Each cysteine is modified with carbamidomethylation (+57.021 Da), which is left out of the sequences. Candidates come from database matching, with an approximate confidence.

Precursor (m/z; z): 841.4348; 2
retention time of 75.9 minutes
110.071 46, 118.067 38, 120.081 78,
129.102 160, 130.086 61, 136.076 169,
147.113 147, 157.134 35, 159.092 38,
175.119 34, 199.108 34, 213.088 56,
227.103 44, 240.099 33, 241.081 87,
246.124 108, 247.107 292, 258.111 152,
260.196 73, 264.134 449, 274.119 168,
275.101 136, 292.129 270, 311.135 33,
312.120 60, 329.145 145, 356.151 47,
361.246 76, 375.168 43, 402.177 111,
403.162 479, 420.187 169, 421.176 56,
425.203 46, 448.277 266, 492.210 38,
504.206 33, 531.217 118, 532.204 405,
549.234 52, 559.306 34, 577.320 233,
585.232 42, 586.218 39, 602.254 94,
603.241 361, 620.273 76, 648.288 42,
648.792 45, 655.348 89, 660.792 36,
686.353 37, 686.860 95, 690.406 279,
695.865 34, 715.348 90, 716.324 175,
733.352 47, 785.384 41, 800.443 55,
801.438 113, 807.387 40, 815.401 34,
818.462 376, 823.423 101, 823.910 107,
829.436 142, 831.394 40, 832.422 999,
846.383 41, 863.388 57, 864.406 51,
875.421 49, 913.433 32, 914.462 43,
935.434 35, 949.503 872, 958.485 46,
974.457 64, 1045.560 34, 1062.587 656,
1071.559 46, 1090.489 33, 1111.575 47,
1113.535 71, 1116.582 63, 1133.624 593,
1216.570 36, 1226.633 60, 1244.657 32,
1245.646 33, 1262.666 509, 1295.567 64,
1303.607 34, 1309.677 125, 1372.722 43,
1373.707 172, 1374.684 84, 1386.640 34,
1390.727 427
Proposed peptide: QYQEALMQLESTLK
P(correct): 90%
Other candidates: none close
Monoisotopic mass: 1680.8393 Da
Precursor error: +9.4 ppm
Matched intensity: 77%
Organism: Mus musculus
Observed mass: 1680.855 Da
Order not fixed by the main ion series: Q1-Y2
Fragment matches:
129.102: y1-H2O
130.086: y1-NH3
136.076: Imm-Y
147.113: y1
240.099: QE-H2O internal
258.111: QE internal
260.196: y2
264.134: a2
274.119: b2-H2O
275.101: b2-NH3
292.129: b2
311.135: QEA-H2O internal
329.145: QEA internal
361.246: y3
402.177: b3-H2O
403.162: b3-NH3
420.187: b3
448.277: y4
492.210: YQEA internal
531.217: b4-H2O
532.204: b4-NH3
549.234: b4
559.306: y5-H2O
577.320: y5
602.254: b5-H2O
603.241: b5-NH3
620.273: b5
686.860: y12-H2O²⁺
690.406: y6
695.865: y12²⁺
715.348: b6-H2O
716.324: b6-NH3
733.352: b6
801.438: y7-NH3
818.462: y7
832.422: p-H2O²⁺
846.383: b7-H2O
949.503: y8
1045.560: y9-NH3
1062.587: y9
1133.624: y10
1216.570: b10-H2O
1244.657: y11-H2O
1245.646: y11-NH3
1262.666: y11
1303.607: b11-H2O
1372.722: y12-H2O
1373.707: y12-NH3
1390.727: y12

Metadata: Organism: Mus musculus. Sample details: material: primary myoblasts; genotype: floxed control (Tnf flox); time: 2 days differentiation; extract: cytoplasmic protein fraction. Digestion of the proteins employed trypsin. The peptide ions were fragmented by HCD; the mass spectrometer was Orbitrap Exploris 480.